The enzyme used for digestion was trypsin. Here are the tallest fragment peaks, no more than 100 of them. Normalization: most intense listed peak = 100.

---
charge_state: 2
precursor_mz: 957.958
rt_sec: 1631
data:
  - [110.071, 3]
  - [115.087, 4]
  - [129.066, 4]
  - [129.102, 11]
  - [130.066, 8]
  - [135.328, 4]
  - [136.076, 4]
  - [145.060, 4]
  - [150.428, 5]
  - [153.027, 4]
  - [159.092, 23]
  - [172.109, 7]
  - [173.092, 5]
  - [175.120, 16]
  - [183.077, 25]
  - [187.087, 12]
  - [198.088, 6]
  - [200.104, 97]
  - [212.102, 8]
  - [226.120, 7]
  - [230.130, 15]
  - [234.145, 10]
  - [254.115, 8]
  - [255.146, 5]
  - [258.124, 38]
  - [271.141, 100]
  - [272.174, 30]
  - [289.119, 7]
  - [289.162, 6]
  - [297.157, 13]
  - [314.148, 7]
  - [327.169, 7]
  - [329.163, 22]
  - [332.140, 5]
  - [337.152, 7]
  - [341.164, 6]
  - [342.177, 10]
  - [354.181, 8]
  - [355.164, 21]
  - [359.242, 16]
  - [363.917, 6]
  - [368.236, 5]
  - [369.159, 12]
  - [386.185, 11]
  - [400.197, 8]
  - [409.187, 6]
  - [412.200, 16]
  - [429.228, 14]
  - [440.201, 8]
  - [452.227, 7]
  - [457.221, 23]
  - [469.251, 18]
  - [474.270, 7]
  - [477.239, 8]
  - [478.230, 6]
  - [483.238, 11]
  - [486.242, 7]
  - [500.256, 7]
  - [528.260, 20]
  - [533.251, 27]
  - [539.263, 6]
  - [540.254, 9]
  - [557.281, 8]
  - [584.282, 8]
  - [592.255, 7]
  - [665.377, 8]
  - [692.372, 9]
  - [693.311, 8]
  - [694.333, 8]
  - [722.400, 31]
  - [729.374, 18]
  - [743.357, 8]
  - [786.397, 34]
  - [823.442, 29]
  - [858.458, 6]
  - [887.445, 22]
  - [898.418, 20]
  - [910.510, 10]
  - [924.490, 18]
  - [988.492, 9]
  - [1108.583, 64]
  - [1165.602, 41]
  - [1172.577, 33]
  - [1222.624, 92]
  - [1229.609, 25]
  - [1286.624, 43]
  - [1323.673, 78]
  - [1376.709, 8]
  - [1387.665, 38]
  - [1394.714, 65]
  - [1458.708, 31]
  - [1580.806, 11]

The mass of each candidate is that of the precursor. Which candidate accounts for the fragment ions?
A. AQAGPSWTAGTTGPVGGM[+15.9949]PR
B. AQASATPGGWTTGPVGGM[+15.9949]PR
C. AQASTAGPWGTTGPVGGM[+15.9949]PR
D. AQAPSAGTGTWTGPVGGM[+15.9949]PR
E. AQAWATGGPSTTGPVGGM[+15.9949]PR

E fits best.

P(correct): 0.99
Marked peaks:
271.141 b3
200.104 b2
1222.624 y14-CH4SO
1323.673 y15-CH4SO
1394.714 y16-CH4SO
1108.583 y12-CH4SO
1286.624 y14
1165.602 y13-CH4SO
1387.665 y15
258.124 int AW
786.397 y8
1172.577 y12
722.400 y8-CH4SO
1458.708 y16
272.174 y2
823.442 y9-CH4SO
533.251 y5
1229.609 y13
183.077 b2-NH3
159.092 Imm-W
457.221 b4
887.445 y9
329.163 int AWA
528.260 b5
469.251 y5-CH4SO
729.374 y7
924.490 y10-CH4SO
175.120 y1
230.130 int AW-CO
429.228 a4
386.185 int QAW
988.492 y10
212.102 int GGP
254.115 b3-NH3
694.333 y15 2+
665.377 y7-CH4SO
743.357 b8
172.109 a2
486.242 y10-NH3 2+
173.092 int AT
255.146 y2-NH3